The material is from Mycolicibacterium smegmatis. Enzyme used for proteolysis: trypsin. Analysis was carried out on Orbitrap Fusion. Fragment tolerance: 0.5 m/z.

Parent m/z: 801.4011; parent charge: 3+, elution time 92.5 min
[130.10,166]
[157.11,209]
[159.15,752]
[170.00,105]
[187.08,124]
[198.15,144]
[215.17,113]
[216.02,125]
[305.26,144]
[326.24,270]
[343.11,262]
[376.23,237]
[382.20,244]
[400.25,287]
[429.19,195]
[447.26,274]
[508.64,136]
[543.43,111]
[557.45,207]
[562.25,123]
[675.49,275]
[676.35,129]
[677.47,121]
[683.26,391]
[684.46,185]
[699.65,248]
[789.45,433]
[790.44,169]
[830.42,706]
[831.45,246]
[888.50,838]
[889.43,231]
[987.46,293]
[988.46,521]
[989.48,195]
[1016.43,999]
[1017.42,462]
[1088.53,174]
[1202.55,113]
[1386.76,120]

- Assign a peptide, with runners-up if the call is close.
  1. WRPQDFWPSNTVVNIDAAGTK	99%

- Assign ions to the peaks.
    130.10 y1-17
  159.15 immonium W
  305.26 y3
  326.24 b2-17
  343.11 b2
  376.23 y4
  429.19 y5-18
  447.26 y5
  508.64 b7^2
  557.45 b8^2
  562.25 y6
  675.49 y7
  676.35 y7 M+1
  683.26 b5
  789.45 y8
  790.44 y8 M+1
  830.42 b6
  831.45 b6 M+1
  888.50 y9
  889.43 y9 M+1
  987.46 y10
  988.46 a7
  1016.43 b7
  1017.42 b7 M+1
  1088.53 y11
  1202.55 y12
  1386.76 y14

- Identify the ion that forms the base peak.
  m/z 1016.43 is due to b7, that is, the first 7 residues (WRPQDFW), charge 1+.

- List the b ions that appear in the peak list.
  b2, b5, b6, b7 and b8.

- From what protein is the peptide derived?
  ErfK/YbiS/YcfS/YnhG family protein (MSMEI_0226, I7FVU1), residues 177 to 197; number of other genes with the same peptide: 1.